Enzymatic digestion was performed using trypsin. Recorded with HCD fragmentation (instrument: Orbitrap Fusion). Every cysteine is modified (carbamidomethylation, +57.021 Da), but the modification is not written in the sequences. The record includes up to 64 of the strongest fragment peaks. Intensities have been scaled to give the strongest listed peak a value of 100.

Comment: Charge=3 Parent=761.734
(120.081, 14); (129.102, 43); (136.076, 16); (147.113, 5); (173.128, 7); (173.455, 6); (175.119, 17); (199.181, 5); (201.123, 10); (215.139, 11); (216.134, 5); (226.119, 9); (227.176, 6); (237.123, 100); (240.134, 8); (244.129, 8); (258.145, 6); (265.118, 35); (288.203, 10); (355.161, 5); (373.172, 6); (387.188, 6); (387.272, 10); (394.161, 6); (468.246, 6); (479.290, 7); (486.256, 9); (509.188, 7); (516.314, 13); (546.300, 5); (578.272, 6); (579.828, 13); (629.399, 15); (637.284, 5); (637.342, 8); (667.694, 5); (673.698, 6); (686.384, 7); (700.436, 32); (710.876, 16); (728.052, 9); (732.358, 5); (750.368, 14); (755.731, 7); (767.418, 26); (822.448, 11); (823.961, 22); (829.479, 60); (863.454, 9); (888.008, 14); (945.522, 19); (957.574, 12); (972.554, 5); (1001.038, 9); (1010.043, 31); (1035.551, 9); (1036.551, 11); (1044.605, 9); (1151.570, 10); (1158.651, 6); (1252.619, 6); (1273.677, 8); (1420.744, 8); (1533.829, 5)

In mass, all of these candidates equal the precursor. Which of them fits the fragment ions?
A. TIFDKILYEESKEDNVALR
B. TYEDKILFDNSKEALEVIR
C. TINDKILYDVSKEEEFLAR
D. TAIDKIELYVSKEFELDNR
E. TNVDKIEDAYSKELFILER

B. Matched b and y ions by option: 3 for A, 28 for B, 2 for C, 1 for D and 2 for E.

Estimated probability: 99%
Fragment matches: imm. F at 120.08, imm. Y at 136.08, y1 at 175.12, int(IL-28) at 199.18, int(SK) at 216.13, int(IL) at 227.18, a2 at 237.12, int(KE-18) at 240.13, int(DK) at 244.13, int(KE) at 258.15, b2 at 265.12, y2 at 288.20, int(EDK-18) at 355.16, int(EDK) at 373.17, y3 at 387.27, b3 at 394.16, y8^2 at 479.29, int(EDKI) at 486.26, b4 at 509.19, y4 at 516.31, y10^2 at 579.83, y5 at 629.40, b5 at 637.28, y11^2 at 637.34, y17^3 at 673.70, y6 at 700.44, y12^2 at 710.88, y18^3 at 728.05, b6-18 at 732.36, b6 at 750.37, prec-18^3 at 755.73, y13^2 at 767.42, y14^2 at 823.96, y7 at 829.48, b7 at 863.45, y15^2 at 888.01, y16^2 at 945.52, y8 at 957.57, y17-18^2 at 1001.04, y17^2 at 1010.04, y9 at 1044.61, y10 at 1158.65, y11 at 1273.68, y12 at 1420.74, y13 at 1533.83